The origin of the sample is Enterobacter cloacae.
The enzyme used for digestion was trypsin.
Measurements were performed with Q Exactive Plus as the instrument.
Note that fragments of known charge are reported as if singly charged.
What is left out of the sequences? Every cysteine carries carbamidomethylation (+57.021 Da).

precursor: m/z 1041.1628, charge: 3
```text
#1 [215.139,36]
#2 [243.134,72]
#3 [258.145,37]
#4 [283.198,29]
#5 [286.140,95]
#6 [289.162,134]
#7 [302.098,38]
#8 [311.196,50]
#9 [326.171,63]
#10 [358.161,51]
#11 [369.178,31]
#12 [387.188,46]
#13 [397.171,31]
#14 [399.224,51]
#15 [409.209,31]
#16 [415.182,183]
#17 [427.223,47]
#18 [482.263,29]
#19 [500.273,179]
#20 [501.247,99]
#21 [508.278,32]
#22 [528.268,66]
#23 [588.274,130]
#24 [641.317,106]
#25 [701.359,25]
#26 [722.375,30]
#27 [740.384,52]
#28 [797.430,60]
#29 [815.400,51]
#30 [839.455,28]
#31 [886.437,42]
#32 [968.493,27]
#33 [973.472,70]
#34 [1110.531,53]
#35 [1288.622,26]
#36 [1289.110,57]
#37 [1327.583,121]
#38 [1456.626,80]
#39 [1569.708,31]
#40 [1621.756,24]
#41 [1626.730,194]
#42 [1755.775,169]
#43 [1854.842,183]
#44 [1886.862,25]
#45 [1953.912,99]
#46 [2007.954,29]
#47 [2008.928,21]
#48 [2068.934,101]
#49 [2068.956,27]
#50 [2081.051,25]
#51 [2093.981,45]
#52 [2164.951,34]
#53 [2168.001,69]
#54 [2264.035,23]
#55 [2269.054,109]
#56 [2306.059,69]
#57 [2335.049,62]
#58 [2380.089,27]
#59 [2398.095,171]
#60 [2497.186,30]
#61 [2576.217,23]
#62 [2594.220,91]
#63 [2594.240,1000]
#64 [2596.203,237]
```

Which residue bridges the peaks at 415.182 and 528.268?
The interval measures 113.086 and matches leucine or isoleucine (L/I), residue mass 113.084.

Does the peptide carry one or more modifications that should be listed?
None to report.

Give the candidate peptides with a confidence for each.
1. LEDGIPVETVDVVEGLEGCHSANISPDNR	0.99

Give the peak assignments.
{"289.162": "y2", "501.247": "y4", "588.274": "y5", "701.359": "y6", "815.400": "y7", "886.437": "y8", "973.472": "y9", "1110.531": "y10", "1327.583": "y12", "1456.626": "y13", "1569.708": "y14", "1626.730": "y15", "1755.775": "y16", "1854.842": "y17", "1953.912": "y18", "2068.934": "y19", "2168.001": "y20", "2269.054": "y21", "2398.095": "y22", "2497.186": "y23", "2594.220": "y24", "243.134": "b2", "358.161": "b3", "415.182": "b4", "528.268": "b5", "2380.089": "y22-H2O", "2576.217": "y24-H2O", "1289.110": "y24-NH3 2+", "397.171": "b4-H2O", "215.139": "a2", "387.188": "a4", "500.273": "a5", "286.140": "int(DGI)", "302.098": "int(EDG)", "326.171": "int(PVE)", "399.224": "int(VEGL)", "427.223": "int(PVET)", "641.317": "int(PVETVD)"}

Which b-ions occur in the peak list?
b2, b3, b4 and b5.

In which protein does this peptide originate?
6-phosphogluconolactonase (pgl, A0A7H8UJ55), residues 111 to 139.

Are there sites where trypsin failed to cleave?
No site was missed.